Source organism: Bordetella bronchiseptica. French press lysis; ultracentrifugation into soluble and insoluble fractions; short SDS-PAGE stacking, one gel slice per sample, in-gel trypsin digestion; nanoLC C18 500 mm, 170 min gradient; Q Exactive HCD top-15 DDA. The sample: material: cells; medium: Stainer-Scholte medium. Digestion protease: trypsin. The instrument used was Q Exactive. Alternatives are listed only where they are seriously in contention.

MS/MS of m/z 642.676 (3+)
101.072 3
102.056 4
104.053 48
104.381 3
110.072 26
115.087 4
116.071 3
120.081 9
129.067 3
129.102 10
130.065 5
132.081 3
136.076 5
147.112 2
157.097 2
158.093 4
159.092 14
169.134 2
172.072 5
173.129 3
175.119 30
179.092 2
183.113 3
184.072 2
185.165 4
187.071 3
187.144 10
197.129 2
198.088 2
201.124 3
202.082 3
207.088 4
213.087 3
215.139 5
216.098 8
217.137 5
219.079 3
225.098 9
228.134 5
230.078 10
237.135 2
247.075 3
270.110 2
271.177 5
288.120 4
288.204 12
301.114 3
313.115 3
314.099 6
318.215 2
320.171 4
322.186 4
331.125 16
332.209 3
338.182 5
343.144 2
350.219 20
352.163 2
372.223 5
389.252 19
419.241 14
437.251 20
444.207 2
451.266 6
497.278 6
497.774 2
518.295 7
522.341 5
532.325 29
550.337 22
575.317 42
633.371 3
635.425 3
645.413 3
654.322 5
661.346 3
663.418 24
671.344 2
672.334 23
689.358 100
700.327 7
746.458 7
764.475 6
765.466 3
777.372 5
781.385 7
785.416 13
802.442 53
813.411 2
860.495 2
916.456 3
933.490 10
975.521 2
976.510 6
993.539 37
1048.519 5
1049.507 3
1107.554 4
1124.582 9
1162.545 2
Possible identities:
1. LVHSIITNDMLNGETIR, 99%
Chemical formula: C82H140N24O27S; Theoretical neutral mass: 1925.0040 Da; Bonds covered: 14 of 16; Protein: KR domain protein (L490_1800, A0ABR4RD11); Position in protein: 226-242; Protein's organism: Bordetella bronchiseptica; Measured neutral mass: 1925.006 Da; Stretches of unproven order: L1-H3
Peak annotations: 102.056 is immonium E, 104.053 is immonium M, 110.072 is immonium H, 158.093 is y_1-NH3, 172.072 is int NG, 173.129 is int SI-CO, 175.119 is y_1, 183.113 is int SI-H2O, 185.165 is a_2, 187.071 is int GE, 187.144 is int IT-CO, 197.129 is int IT-H2O, 198.088 is int TN-H2O, 201.124 is int SI, 202.082 is int ND-CO, 207.088 is int HS-H2O, 215.139 is int IT, 216.098 is int TN, 219.079 is int DM-CO, 225.098 is int HS, 228.134 is int LN, 230.078 is int ND, 237.135 is int VH, 247.075 is int DM, 270.110 is int GET-H2O, 271.177 is y_2-NH3, 288.120 is int GET, 288.204 is y_2, 301.114 is int NGE, 313.115 is int TND-H2O, 320.171 is int HSI-H2O, 331.125 is int TND, 338.182 is int HSI, 350.219 is b_3, 372.223 is y_3-NH3, 389.252 is y_3, 419.241 is b_4-H2O, 437.251 is b_4, 444.207 is int ITND, 451.266 is int HSII, 497.278 is b_9++, 518.295 is y_4, 522.341 is a_5, 532.325 is b_5-H2O, 550.337 is b_5, 575.317 is y_5, 635.425 is a_6, 645.413 is b_6-H2O, 663.418 is b_6, 671.344 is y_6-H2O, 672.334 is y_6-NH3, 689.358 is y_6, 746.458 is b_7-H2O, 764.475 is b_7, 785.416 is y_7-NH3, 802.442 is y_7, 860.495 is b_8-H2O, 916.456 is y_8-NH3, 933.490 is y_8, 975.521 is b_9-H2O, 976.510 is b_9-NH3, 993.539 is b_9, 1048.519 is y_9, 1107.554 is b_10-NH3, 1124.582 is b_10, 1162.545 is y_10